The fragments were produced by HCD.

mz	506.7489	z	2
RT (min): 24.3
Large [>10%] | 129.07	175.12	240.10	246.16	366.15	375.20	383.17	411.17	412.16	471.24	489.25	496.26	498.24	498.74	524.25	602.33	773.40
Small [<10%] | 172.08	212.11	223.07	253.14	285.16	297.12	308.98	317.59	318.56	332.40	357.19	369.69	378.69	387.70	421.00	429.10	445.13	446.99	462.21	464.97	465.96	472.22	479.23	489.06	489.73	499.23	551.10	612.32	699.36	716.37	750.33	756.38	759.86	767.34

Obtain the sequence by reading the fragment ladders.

Given a precursor m/z of 506.7489 and a charge of 2+, the neutral mass equals 1011.483 Da.

y ladder from the C-terminus, baseline water + proton = 19.018:
y1 175.12: +156.10 = R
y2 246.16: +71.04 = A
y3 375.20: +129.04 = E
y4 489.25: +114.05 = N
y5 602.33: +113.08 = L/I
y6 716.37: +114.04 = N
y7 773.40: +57.03 = G
From the last y ion to the intact peptide (MH+): 239.09 = a stretch that the mass alone does not identify

From a start of one proton (1.007), the b ions read from the N-terminal end:
b(n) 240.10: +239.09 = a stretch that the mass alone does not identify
b(n) 297.12: +57.02 = G
b(n) 411.17: +114.05 = N
b(n) 524.25: +113.08 = L/I
b(n) 767.34: +243.09 = perhaps D + Q, or E + N, or G + W (order unknown)
MH+ minus water minus the last b ion: 227.14 = perhaps A + R, or L/I + N, or Q + V (order unknown)

From these steps alone: [239.09 Da]GNLNEAR. Leu and Ile weigh the same, so both are written L.

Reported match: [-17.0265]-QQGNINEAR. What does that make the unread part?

[-17.0265]-QQ weighs 239.091, for the gap of 239.09.
The whole peptide comes to 1011.473 Da, against 1011.483 measured.

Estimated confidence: firm, 99%
What each peak is:
489.25,y4
240.10,b2
524.25,b5
602.33,y5
246.16,y2
773.40,y7
411.17,b4
375.20,y3
471.24,y4-H2O
175.12,y1
498.74,parent-NH3^2 M+1
498.24,parent-NH3^2
383.17,a4
496.26,a5
212.11,a2
756.38,y7-NH3
472.22,y4-NH3
297.12,b3
716.37,y6
357.19,y3-H2O
767.34,b7
223.07,b2-NH3
699.36,y6-NH3
378.69,y7-NH3^2
172.08,internal GN